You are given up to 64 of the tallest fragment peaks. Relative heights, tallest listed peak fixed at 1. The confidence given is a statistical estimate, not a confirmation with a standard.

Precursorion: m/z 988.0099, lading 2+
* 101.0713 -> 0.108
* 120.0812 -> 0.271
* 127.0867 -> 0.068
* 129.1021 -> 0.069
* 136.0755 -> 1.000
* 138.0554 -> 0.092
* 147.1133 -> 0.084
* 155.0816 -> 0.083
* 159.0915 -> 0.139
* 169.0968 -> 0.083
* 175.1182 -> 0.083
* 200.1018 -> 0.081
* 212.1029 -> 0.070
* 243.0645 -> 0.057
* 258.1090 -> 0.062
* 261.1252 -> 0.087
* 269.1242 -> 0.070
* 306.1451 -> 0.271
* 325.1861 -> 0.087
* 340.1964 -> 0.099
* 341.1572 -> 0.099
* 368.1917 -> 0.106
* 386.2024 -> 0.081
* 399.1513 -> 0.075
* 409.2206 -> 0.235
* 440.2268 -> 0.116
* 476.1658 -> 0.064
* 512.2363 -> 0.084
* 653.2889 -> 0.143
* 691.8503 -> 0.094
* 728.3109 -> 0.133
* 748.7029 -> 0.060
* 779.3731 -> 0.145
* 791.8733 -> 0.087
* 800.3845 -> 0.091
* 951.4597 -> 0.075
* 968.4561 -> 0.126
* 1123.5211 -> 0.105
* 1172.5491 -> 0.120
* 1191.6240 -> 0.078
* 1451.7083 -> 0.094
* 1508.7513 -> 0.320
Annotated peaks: 120.08 (Imm-F); 127.09 (a2); 129.10 (y1-H2O); 136.08 (Imm-Y); 147.11 (y1); 155.08 (b2); 212.10 (int(PN)); 258.11 (int(ADA)); 261.13 (y2-NH3); 269.12 (b3); 340.20 (a4); 368.19 (b4); 779.37 (y7); 1191.62 (y11); 1451.71 (y13); 1508.75 (y14)
Best candidate: GPNVVGPYGLLQ[+0.9840]PFADAMK [0.80] or something unlisted [0.20]

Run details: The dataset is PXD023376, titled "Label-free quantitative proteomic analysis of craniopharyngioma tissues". Sample origin: Homo sapiens. Experimental condition: material: tumor tissue; clinical group: papillary craniopharyngioma. Protease for the digest: trypsin. Fragment spectra were generated by HCD and measured on Q Exactive Plus.